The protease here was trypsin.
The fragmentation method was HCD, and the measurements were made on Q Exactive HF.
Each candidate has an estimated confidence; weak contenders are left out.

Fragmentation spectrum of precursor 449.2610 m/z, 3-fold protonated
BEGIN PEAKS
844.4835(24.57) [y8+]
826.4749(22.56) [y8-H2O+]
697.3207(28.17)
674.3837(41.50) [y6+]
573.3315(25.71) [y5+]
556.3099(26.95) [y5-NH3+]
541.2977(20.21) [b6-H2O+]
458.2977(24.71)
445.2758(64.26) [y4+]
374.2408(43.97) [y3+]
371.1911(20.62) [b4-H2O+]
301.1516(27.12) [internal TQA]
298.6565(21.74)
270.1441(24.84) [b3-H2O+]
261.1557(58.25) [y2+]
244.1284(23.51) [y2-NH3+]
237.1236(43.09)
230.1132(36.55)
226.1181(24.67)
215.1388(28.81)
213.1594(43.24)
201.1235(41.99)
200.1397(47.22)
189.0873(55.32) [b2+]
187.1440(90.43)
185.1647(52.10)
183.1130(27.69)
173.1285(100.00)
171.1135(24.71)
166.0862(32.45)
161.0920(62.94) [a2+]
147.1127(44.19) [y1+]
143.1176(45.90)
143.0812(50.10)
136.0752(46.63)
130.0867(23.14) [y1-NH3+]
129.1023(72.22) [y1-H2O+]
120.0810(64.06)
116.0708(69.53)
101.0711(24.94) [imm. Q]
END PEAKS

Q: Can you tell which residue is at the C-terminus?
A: It is lysine (K).

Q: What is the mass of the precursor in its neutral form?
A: 1344.761 Da, found by subtracting 1.00728 from the m/z and multiplying the difference by 3.

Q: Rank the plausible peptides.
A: STVTIGLTQALNK - 0.99